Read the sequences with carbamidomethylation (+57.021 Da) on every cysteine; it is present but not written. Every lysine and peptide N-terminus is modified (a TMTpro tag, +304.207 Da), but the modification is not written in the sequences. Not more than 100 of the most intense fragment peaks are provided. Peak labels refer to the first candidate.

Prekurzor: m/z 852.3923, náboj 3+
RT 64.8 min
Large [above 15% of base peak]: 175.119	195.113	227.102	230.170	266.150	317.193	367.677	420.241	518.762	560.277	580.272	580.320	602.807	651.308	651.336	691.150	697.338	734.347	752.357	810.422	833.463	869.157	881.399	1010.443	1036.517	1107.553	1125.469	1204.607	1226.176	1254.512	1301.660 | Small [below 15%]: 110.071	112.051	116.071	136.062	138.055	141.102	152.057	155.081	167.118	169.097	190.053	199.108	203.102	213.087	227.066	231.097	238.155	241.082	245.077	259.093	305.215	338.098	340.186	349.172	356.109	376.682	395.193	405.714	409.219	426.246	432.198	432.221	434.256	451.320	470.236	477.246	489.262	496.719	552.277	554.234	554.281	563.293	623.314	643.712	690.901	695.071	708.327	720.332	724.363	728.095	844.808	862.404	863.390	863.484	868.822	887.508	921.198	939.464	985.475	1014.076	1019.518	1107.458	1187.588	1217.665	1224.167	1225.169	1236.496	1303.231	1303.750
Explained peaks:
175.119  y1
317.193  y3
432.221  y4
560.277  y5
697.338  y6
349.172  y6++
810.422  y7
405.714  y7++
939.464  y8
470.236  y8++
1036.517  y9
518.762  y9++
1107.553  y10
554.281  y10++
1204.607  y11
602.807  y11++
1301.660  y12
651.336  y12++
420.241  b1
580.272  b2
651.308  b3
752.357  b4
881.399  b5
1010.443  b6
1125.469  b7
1254.512  b8
1187.588  y11-NH3
734.347  b4-H2O
863.390  b5-H2O
1107.458  b7-H2O
1236.496  b8-H2O
552.277  a2
623.314  a3
724.363  a4
141.102  internal PA-CO
167.118  internal PP-CO
169.097  internal PA
195.113  internal PP
199.108  internal EP-CO
203.102  internal TE-CO
213.087  internal TE-H2O
227.066  internal ED-H2O
227.102  internal EP
231.097  internal TE
241.082  internal EE-H2O
245.077  internal ED
259.093  internal EE
266.150  internal PPA
340.186  internal PEL
395.193  internal EPPA
477.246  internal PELH
720.332  internal PELHQD
110.071  immonium H
305.215  tag ion
What it could be:
* DCATEEDEPPAPELHQDAAR 99%
PTMs: only the fixed ones | Chemical formula: C99[13C]7H164N28[15N]2O41S | Mass error: -0.6 ppm | Explained intensity: 69% | Observed mass: 2554.155 Da

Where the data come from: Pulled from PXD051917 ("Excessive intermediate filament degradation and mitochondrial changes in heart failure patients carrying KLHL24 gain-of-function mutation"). The sample material stems from Homo sapiens. Protein digestion was performed with trypsin. The instrument in this experiment was Orbitrap Exploris 480; ions were fragmented by HCD.